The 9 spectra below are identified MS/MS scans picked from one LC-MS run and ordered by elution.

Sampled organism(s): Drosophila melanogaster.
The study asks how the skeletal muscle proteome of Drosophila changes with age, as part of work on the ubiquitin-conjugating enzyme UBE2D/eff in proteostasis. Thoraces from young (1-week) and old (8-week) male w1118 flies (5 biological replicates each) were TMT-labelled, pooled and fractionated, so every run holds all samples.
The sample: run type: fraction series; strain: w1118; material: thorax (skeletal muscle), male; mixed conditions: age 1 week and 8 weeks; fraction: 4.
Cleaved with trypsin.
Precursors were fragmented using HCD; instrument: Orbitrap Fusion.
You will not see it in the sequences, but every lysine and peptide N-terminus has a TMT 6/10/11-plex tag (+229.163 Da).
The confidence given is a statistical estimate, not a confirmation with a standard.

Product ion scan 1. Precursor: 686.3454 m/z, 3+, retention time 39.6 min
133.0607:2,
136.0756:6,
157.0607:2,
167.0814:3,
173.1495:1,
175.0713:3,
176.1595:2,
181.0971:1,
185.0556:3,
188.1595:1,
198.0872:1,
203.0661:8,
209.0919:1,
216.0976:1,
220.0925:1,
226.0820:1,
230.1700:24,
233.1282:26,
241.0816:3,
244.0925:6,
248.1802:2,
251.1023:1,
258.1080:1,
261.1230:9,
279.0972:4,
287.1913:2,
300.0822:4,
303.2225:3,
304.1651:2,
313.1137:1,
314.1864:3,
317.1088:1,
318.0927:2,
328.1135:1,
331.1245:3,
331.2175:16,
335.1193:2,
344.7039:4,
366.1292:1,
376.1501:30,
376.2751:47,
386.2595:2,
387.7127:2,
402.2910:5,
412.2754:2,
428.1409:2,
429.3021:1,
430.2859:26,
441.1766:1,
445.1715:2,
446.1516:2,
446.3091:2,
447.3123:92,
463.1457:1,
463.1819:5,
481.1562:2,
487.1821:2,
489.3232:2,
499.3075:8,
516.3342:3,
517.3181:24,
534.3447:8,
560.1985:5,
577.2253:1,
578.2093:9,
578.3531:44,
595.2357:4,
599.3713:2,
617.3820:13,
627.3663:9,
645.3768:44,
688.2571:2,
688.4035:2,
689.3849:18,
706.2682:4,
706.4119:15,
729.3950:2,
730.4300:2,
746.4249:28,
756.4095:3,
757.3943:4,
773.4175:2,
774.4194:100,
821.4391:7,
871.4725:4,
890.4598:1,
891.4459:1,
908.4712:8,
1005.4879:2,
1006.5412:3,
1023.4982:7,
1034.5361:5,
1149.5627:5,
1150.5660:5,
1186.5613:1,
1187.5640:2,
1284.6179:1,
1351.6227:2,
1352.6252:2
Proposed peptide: TVSQEPYDSDQMAK
Conf.: 0.99
Not ruled out: none
Assignments: 136.0756 immonium Y; 175.0713 internal DS-28; 185.0556 internal DS-18; 198.0872 internal SQ-18; 203.0661 internal DS; 216.0976 internal SQ; 230.1700 whole tag; 233.1282 internal PY-28; 244.0925 internal DQ; 251.1023 internal YD-28; 258.1080 internal QE; 261.1230 internal PY; 279.0972 internal YD; 300.0822 internal DSD-18; 303.2225 a1; 313.1137 internal SDQ-18; 318.0927 internal DSD; 331.1245 internal SDQ; 331.2175 b1; 366.1292 internal YDS; 376.1501 internal PYD; 376.2751 y1; 402.2910 a2; 412.2754 b2-18; 429.3021 y2-18; 430.2859 b2; 446.1516 internal DSDQ; 447.3123 y2; 463.1819 internal PYDS; 481.1562 internal YDSD; 489.3232 a3; 499.3075 b3-18; 517.3181 b3; 578.2093 internal PYDSD; 578.3531 y3; 617.3820 a4; 627.3663 b4-18; 645.3768 b4; 688.4035 y4-18; 689.3849 y4-17; 706.2682 internal PYDSDQ; 706.4119 y4; 746.4249 a5; 756.4095 b5-18; 757.3943 b5-17; 774.4194 b5; 821.4391 y5; 871.4725 b6; 890.4598 y6-18; 891.4459 y6-17; 908.4712 y6; 1005.4879 y7-18; 1006.5412 a7; 1023.4982 y7; 1034.5361 b7; 1149.5627 b8; 1150.5660 b8 isotope; 1186.5613 y8; 1187.5640 y8 isotope; 1351.6227 b10; 1352.6252 b10 isotope

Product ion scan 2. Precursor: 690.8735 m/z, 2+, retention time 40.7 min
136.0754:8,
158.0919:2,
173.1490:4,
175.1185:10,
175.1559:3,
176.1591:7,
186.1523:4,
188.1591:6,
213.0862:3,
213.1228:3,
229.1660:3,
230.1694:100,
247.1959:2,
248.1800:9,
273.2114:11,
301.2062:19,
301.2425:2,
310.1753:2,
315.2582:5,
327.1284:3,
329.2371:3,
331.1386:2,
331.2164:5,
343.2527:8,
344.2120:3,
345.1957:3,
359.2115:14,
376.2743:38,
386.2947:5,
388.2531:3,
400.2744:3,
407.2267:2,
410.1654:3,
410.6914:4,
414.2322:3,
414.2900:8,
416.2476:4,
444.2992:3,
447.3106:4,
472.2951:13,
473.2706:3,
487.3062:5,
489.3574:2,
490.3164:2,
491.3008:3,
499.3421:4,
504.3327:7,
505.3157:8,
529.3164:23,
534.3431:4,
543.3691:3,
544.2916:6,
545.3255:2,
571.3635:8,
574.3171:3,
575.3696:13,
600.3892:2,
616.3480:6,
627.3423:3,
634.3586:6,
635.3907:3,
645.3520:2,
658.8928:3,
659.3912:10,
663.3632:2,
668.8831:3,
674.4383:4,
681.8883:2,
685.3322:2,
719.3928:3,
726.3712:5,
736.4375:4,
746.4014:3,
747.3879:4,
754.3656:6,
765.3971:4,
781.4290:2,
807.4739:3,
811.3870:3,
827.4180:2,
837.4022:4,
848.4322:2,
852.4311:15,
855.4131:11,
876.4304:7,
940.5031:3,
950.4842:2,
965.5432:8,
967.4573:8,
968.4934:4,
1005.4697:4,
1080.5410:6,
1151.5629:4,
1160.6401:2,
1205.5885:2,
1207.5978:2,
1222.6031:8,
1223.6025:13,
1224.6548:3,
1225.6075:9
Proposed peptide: AIDSMEEK
Conf.: 0.99
Not ruled out: none
Assignments: 230.1694 whole tag; 273.2114 a1; 301.2062 b1; 376.2743 y1; 386.2947 a2; 414.2900 b2; 487.3062 y2-18; 505.3157 y2; 529.3164 b3; 616.3480 b4; 634.3586 y3; 719.3928 a5; 747.3879 b5; 765.3971 y4; 848.4322 a6; 852.4311 y5; 876.4304 b6; 967.4573 y6; 1005.4697 b7; 1080.5410 y7
Likely also present: WGTATTSAK, charge 2, m/z 690.90; its peaks: 447.3106 y2; 473.2706 b2; 534.3431 y3; 574.3171 b3; 635.3907 y4; 645.3520 b4; 736.4375 y5; 746.4014 b5; 807.4739 y6; 965.5432 y8

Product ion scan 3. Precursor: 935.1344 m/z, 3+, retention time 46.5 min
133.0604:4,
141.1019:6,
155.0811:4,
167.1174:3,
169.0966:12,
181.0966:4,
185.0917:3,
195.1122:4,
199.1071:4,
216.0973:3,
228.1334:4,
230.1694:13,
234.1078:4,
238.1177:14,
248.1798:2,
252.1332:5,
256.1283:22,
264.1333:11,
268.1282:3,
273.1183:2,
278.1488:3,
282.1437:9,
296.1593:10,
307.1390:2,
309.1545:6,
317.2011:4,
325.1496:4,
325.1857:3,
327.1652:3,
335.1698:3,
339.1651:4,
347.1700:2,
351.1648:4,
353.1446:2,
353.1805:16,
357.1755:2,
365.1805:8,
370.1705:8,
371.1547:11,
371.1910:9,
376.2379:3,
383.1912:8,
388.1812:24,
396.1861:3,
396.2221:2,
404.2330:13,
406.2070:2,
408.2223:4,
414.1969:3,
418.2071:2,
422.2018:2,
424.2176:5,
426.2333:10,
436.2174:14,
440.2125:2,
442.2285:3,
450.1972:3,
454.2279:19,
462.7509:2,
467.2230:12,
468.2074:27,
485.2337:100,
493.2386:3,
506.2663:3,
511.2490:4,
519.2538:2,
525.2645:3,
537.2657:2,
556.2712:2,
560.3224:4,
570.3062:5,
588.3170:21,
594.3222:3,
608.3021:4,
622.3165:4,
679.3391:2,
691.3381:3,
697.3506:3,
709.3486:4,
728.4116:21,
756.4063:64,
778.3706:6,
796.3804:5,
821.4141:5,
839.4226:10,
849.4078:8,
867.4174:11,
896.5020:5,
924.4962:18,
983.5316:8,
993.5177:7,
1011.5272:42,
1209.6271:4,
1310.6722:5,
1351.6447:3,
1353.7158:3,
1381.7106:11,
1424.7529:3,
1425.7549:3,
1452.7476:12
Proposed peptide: SSPSPAPASPTTAAPPTSAPASSAPPGTN
Conf.: 0.99
Not ruled out: none
Assignments: 133.0604 y1; 141.1019 internal PA-28; 155.0811 internal PG; 167.1174 internal PP-28; 169.0966 internal PA; 181.0966 internal PT-18; 185.0917 internal SP; 195.1122 internal PP; 199.1071 internal PT; 216.0973 y2-18; 230.1694 whole tag; 234.1078 y2; 238.1177 internal SPA-18; 252.1332 internal PPG; 256.1283 internal SPA; 264.1333 internal PSP-18; 273.1183 y3-18; 278.1488 internal PPT-18; 282.1437 internal PSP; 296.1593 internal PPT; 317.2011 b1; 327.1652 internal APAS; 353.1805 internal PSPA; 357.1755 internal ASPT; 370.1705 y4-18; 371.1547 y4-17; 371.1910 internal PTTA; 376.2379 a2; 383.1912 internal PPTS; 388.1812 y4; 404.2330 b2; 414.1969 internal PASSA; 424.2176 internal PAPAS; 442.2285 internal PTTAA; 454.2279 internal PASPT; 467.2230 y5-18; 468.2074 y5-17; 485.2337 y5; 511.2490 internal PASSAP; 525.2645 internal PTSAPA; 556.2712 y6; 560.3224 a4; 570.3062 b4-18; 588.3170 b4; 728.4116 a6; 756.4063 b6; 896.5020 a8; 924.4962 b8; 983.5316 a9; 993.5177 b9-18; 1011.5272 b9; 1209.6271 b11; 1310.6722 b12; 1351.6447 y15; 1353.7158 a13; 1381.7106 b13; 1424.7529 a14; 1425.7549 a14 isotope; 1452.7476 b14

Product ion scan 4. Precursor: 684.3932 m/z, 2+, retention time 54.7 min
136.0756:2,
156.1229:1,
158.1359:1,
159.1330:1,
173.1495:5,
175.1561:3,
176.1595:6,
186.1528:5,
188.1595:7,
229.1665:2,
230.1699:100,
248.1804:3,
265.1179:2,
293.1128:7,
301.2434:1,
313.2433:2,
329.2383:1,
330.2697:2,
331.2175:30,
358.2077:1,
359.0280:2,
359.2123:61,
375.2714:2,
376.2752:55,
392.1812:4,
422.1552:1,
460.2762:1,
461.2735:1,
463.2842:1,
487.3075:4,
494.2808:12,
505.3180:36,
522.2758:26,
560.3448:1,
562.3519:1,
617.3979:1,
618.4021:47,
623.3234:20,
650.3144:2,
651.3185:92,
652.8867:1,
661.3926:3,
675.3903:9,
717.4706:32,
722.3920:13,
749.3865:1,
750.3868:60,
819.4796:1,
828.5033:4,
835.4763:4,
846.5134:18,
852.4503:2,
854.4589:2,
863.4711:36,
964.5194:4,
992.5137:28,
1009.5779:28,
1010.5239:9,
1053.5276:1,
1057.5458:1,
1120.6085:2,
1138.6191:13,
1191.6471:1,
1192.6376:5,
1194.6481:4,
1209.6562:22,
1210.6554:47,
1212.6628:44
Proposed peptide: EYEVLEK
Conf.: 0.99
Not ruled out: none
Assignments: 136.0756 immonium Y; 230.1699 whole tag; 265.1179 internal YE-28; 293.1128 internal YE; 331.2175 a1; 359.2123 b1; 376.2752 y1; 392.1812 internal YEV; 487.3075 y2-18; 494.2808 a2; 505.3180 y2; 522.2758 b2; 618.4021 y3; 623.3234 a3; 651.3185 b3; 675.3903 precursor-18^2+; 717.4706 y4; 722.3920 a4; 750.3868 b4; 828.5033 y5-18; 835.4763 a5; 846.5134 y5; 863.4711 b5; 964.5194 a6; 992.5137 b6; 1009.5779 y6

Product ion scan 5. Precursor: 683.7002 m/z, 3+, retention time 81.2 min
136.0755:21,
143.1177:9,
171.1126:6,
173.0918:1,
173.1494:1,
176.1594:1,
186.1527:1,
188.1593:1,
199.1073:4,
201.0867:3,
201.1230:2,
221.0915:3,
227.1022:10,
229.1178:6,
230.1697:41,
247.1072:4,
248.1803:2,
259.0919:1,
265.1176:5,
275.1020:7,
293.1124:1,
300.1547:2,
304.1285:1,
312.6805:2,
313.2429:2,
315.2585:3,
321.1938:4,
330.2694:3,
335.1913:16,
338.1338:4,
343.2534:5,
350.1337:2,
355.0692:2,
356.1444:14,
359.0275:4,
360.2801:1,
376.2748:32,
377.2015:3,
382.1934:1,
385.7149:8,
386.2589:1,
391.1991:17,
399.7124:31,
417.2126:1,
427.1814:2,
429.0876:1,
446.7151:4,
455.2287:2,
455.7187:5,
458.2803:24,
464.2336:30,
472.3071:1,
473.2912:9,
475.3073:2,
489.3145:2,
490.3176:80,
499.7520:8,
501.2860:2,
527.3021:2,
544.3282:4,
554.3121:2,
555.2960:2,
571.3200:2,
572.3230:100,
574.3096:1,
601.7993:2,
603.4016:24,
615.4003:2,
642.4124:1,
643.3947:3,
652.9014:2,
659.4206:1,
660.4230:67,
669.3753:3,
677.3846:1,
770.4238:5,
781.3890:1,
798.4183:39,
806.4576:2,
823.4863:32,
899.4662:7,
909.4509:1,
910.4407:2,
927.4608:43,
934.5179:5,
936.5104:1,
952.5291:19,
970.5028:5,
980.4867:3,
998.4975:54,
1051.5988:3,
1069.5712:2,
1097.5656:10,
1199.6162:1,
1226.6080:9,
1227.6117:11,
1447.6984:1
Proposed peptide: IDNPEEAVEYGINK
Conf.: 0.99
Not ruled out: none
Assignments: 136.0755 immonium Y; 143.1177 internal AV-28; 171.1126 internal AV; 173.0918 internal EA-28; 199.1073 internal PE-28; 201.0867 internal EA; 201.1230 internal VE-28; 221.0915 internal YG; 227.1022 internal PE; 229.1178 internal VE; 230.1697 whole tag; 259.0919 internal EE; 265.1176 internal EY-28; 275.1020 internal EY-18; 293.1124 internal EY; 300.1547 internal EAV; 315.2585 a1; 338.1338 internal PEE-18; 343.2534 b1; 350.1337 internal EYG; 356.1444 internal PEE; 376.2748 y1; 427.1814 internal PEEA; 458.2803 b2; 472.3071 y2-18; 473.2912 y2-17; 490.3176 y2; 544.3282 a3; 554.3121 b3-18; 555.2960 b3-17; 572.3230 b3; 603.4016 y3; 642.4124 y4-18; 643.3947 y4-17; 660.4230 y4; 669.3753 b4; 770.4238 a5; 781.3890 b5-17; 798.4183 b5; 806.4576 y5-17; 823.4863 y5; 899.4662 a6; 909.4509 b6-18; 910.4407 b6-17; 927.4608 b6; 934.5179 y6-18; 952.5291 y6; 970.5028 a7; 980.4867 b7-18; 998.4975 b7; 1051.5988 y7; 1069.5712 a8; 1097.5656 b8; 1226.6080 b9; 1227.6117 b9 isotope

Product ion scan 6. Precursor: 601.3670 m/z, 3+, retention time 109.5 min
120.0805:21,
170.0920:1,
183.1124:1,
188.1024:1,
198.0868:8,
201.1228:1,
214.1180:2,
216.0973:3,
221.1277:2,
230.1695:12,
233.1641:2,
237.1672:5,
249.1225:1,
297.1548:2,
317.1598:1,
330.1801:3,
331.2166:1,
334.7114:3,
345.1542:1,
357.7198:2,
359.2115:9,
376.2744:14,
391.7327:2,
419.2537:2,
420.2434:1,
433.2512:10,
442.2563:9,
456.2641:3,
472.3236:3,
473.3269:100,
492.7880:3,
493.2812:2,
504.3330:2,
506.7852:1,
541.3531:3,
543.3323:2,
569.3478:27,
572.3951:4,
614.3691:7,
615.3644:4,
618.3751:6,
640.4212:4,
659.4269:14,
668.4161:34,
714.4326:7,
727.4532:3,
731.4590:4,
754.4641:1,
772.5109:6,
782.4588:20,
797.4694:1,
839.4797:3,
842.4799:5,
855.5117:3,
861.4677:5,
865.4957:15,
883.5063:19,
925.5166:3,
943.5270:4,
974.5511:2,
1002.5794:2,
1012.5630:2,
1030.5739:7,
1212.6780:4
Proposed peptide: EPLVNTFISVPK
Conf.: 0.99
Not ruled out: none
Assignments: 120.0805 immonium F; 183.1124 internal IS-18; 188.1024 internal NT-28; 198.0868 internal NT-18; 201.1228 internal IS; 214.1180 internal VN; 216.0973 internal NT; 221.1277 internal TF-28; 230.1695 whole tag; 237.1672 y2^2+; 249.1225 internal TF; 331.2166 a1; 359.2115 b1; 376.2744 y1; 456.2641 b2; 473.3269 y2; 541.3531 a3; 569.3478 b3; 572.3951 y3; 640.4212 a4; 659.4269 y4; 668.4161 b4; 754.4641 a5; 772.5109 y5; 782.4588 b5; 855.5117 a6; 865.4957 b6-18; 883.5063 b6; 1002.5794 a7; 1012.5630 b7-18; 1030.5739 b7; 1212.6780 b9-18

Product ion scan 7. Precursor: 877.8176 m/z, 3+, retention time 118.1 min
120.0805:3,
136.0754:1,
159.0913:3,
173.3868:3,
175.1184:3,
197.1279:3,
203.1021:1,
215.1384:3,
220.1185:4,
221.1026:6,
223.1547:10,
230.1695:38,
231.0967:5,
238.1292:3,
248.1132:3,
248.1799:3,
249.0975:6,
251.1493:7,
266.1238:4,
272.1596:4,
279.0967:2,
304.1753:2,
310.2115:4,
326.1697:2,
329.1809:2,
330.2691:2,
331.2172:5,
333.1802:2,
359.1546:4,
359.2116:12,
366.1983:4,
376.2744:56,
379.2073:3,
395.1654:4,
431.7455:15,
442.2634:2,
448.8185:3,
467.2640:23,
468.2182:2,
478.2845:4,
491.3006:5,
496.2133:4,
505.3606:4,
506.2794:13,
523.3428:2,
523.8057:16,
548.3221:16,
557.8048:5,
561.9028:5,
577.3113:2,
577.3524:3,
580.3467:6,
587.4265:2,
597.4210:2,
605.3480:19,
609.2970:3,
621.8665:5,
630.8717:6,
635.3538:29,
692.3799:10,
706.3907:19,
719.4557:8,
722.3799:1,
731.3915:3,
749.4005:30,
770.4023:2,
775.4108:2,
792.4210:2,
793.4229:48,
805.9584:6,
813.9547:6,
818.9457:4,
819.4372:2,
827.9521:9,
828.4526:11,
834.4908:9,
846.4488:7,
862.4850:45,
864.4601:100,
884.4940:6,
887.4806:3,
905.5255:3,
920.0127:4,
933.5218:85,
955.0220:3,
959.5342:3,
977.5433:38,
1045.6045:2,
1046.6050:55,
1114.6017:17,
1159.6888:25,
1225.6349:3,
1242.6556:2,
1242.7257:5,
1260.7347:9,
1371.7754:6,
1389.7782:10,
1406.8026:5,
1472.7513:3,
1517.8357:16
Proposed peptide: EFVSGLALLTEQHIASASGDK
Conf.: 0.99
Not ruled out: none
Assignments: 120.0805 immonium F; 197.1279 internal LT-18; 203.1021 internal TE-28; 215.1384 internal LT; 223.1547 internal HI-28; 230.1695 whole tag; 231.0967 internal TE; 238.1292 internal QH-28; 251.1493 internal HI; 266.1238 internal QH; 272.1596 internal IAS; 329.1809 internal SGLA; 331.2172 a1; 359.1546 internal TEQ; 359.2116 b1; 376.2744 y1; 379.2073 internal QHI; 395.1654 internal EQH; 478.2845 a2; 491.3006 y2; 496.2133 internal TEQH; 506.2794 b2; 548.3221 y3; 557.8048 y9^2+; 577.3524 a3; 605.3480 b3; 635.3538 y4; 692.3799 b4; 706.3907 y5; 731.3915 b5-18; 749.4005 b5; 775.4108 y6-18; 793.4229 y6; 818.9457 b13-18^2+; 819.4372 b13-17^2+; 827.9521 b13^2+; 828.4526 b13^2+ isotope; 834.4908 a6; 846.4488 y7-18; 862.4850 b6; 864.4601 y7; 884.4940 b14^2+; 905.5255 a7; 920.0127 b15^2+; 933.5218 b7; 955.0220 b16-17^2+; 959.5342 y8-18; 977.5433 y8; 1046.6050 b8; 1114.6017 y9; 1159.6888 b9; 1225.6349 y10-17; 1242.6556 y10; 1242.7257 b10-18; 1260.7347 b10; 1371.7754 b11-18; 1389.7782 b11; 1472.7513 y12; 1517.8357 b12

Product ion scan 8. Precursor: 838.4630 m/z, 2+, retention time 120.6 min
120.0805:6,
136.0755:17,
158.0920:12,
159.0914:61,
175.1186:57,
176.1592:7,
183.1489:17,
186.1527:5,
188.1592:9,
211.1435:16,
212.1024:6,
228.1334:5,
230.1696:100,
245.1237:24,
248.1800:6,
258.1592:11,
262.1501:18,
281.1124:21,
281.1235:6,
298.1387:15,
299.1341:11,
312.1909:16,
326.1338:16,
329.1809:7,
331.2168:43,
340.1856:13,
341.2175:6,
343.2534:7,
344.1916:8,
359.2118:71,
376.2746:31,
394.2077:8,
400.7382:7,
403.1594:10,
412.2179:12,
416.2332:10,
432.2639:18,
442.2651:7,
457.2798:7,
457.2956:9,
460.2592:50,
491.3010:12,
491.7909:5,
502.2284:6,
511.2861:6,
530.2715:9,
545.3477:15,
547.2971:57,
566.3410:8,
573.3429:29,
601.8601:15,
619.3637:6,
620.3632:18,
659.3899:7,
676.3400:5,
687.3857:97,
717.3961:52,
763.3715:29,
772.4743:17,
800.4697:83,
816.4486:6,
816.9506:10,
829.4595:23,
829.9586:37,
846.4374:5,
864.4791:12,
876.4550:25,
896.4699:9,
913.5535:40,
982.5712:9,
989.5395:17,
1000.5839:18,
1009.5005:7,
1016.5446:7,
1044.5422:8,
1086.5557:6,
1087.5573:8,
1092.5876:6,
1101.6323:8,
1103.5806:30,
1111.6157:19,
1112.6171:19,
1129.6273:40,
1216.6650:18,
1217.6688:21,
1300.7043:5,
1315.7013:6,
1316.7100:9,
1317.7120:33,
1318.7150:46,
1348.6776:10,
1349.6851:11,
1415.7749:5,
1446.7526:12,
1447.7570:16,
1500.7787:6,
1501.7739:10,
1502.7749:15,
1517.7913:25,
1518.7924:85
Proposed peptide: ETLNLISEWVSR
Conf.: 0.99
Not ruled out: none
Assignments: 158.0920 y1-17; 159.0914 immonium W; 175.1186 y1; 228.1334 internal LN; 230.1696 whole tag; 245.1237 y2-17; 262.1501 y2; 329.1809 internal TLN; 331.2168 a1; 341.2175 internal LNL; 344.1916 y3-17; 359.2118 b1; 403.1594 internal SEW; 432.2639 a2; 442.2651 internal TLNL; 460.2592 b2; 502.2284 internal SEWV; 530.2715 y4-17; 545.3477 a3; 547.2971 y4; 573.3429 b3; 659.3899 a4; 676.3400 y5; 687.3857 b4; 763.3715 y6; 772.4743 a5; 800.4697 b5; 829.4595 precursor-18^2+; 829.9586 precursor-18^2+ isotope; 876.4550 y7; 913.5535 b6; 982.5712 b7-18; 989.5395 y8; 1000.5839 b7; 1086.5557 y9-17; 1087.5573 y9-17 isotope; 1101.6323 a8; 1103.5806 y9; 1111.6157 b8-18; 1112.6171 b8-18 isotope; 1129.6273 b8; 1216.6650 y10; 1217.6688 y10 isotope; 1315.7013 b9; 1316.7100 b9 isotope; 1317.7120 y11; 1318.7150 y11 isotope

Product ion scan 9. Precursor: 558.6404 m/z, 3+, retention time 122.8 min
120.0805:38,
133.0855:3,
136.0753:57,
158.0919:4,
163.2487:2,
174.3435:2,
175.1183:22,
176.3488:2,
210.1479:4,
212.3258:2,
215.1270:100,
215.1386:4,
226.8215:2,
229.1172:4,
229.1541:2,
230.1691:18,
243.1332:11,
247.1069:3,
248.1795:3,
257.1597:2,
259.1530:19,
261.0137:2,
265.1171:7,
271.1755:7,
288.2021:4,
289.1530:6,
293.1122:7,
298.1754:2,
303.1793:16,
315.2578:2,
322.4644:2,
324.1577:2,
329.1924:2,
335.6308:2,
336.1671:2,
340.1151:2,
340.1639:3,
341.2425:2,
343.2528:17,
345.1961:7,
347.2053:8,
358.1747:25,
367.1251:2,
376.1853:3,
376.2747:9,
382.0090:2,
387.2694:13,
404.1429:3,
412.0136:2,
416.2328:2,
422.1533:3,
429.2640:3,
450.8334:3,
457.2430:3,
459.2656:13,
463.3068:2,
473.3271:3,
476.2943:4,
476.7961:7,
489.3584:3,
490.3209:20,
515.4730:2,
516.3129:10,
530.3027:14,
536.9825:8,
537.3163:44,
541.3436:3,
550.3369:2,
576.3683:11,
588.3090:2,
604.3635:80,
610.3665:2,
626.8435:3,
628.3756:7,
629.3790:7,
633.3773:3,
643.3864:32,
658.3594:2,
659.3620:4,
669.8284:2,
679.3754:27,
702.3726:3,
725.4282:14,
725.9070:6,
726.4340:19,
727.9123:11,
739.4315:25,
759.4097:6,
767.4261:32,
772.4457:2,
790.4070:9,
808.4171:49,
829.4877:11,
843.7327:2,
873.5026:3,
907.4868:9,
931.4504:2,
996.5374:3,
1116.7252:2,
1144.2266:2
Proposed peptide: LFNYVEYEVLR
Conf.: 0.99
Not ruled out: none
Assignments: 120.0805 immonium F; 136.0753 immonium Y; 158.0919 y1-17; 175.1183 y1; 229.1172 internal VE; 230.1691 whole tag; 265.1171 internal EY-28; 271.1755 y2-17; 288.2021 y2; 293.1122 internal EY; 315.2578 a1; 343.2528 b1; 387.2694 y3; 404.1429 internal EYE-18; 422.1533 internal EYE; 490.3209 b2; 516.3129 y4; 576.3683 a3; 604.3635 b3; 679.3754 y5; 739.4315 a4; 767.4261 b4; 790.4070 y6-18; 808.4171 y6; 907.4868 y7